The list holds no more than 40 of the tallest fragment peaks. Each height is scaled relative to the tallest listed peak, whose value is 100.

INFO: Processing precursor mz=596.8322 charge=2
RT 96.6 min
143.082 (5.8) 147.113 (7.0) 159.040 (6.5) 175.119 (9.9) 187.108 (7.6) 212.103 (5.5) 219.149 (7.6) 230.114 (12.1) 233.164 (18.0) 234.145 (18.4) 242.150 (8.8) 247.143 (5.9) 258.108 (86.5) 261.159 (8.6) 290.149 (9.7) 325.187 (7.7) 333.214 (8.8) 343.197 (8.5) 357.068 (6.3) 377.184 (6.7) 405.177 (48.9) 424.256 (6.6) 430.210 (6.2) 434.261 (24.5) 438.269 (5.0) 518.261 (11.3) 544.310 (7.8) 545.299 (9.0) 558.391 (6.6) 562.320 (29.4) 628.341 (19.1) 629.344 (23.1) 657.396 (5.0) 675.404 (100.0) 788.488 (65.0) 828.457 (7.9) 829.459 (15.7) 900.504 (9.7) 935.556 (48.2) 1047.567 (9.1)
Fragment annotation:
147.113	y1
159.040	b1
187.108	internal-VS
219.149	internal-VF-CO
230.114	a2
233.164	internal-FI-CO
234.145	y2
242.150	internal-IQ
247.143	internal-VF
258.108	b2
261.159	internal-FI
325.187	internal-IQT-H2O
333.214	y3
343.197	internal-IQT
377.184	a3
405.177	b3
434.261	y4
518.261	b4
544.310	y5-H2O
545.299	y5-NH3
562.320	y5
657.396	y6-H2O
675.404	y6
788.488	y7
935.556	y8
Candidate: (+43.01)-DVFIIQTVSK - almost certain, 99%
Modifications: carbamylation on the N-terminus
Calculated mass: 1191.6499 Da
Protein's organism: Homo sapiens
Neutral mass: 1191.650 Da
Residues the ladder does not order: none

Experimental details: Sample species: Homo sapiens. The sample: strain: NB4; material: cells; medium: RPMI-1640; method: label-free nanoLC-MS/MS, Q Exactive, Top10 HCD. The protease here was trypsin. Spectra were acquired by HCD fragmentation.